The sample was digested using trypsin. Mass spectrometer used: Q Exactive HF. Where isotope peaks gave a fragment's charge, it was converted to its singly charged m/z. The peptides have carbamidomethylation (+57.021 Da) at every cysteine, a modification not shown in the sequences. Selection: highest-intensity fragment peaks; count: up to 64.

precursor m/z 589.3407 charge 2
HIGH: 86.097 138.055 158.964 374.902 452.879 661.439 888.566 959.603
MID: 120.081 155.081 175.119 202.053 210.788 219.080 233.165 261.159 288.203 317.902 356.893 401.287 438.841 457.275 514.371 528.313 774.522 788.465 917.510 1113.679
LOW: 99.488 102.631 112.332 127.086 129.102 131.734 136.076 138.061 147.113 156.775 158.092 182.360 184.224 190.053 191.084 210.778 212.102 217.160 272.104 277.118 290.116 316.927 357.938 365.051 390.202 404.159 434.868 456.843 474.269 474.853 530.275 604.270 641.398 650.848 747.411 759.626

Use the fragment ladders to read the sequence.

From precursor m/z 589.3407 and charge 2+, the neutral mass comes to 1176.667 Da.

y series, C-terminal end first, starting from the mass of water plus a proton (19.018):
y1 175.119: +156.101 = R
y2 288.203: +113.084 = L/I
y3 401.287: +113.084 = L/I
y4 514.371: +113.084 = L/I
y5 661.439: +147.068 = F
y6 774.522: +113.083 = L/I
y7 888.566: +114.044 = N
y8 959.603: +71.037 = A
Gap between the last y ion and the whole peptide (MH+): 218.07 = a gap, perhaps A + M(+15.99), or M + S

b ions read from the N-terminal end; the starting point is a proton (1.007):
b2 219.080: +218.073 = a gap, perhaps A + M(+15.99), or M + S
b3 290.116: +71.036 = A
b4 404.159: +114.043 = N

Partial sequence: <218.073>ANLFLLLR. Leu and Ile weigh the same, so both are written L.

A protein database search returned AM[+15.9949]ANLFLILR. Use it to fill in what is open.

- AM[+15.9949]: calculated 218.073, observed 218.073
Whole peptide: calculated 1176.669 Da, measured 1176.667.

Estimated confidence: 99%
Annotated peaks: 86.097 is immonium L/I, 120.081 is immonium F, 155.081 is b2-CH4SO, 158.092 is y1-NH3, 175.119 is y1, 191.084 is a2, 219.080 is b2, 233.165 is int LF-CO, 261.159 is int LF, 272.104 is b3-H2O, 288.203 is y2, 290.116 is b3, 401.287 is y3, 404.159 is b4, 514.371 is y4, 661.439 is y5, 774.522 is y6, 888.566 is y7, 959.603 is y8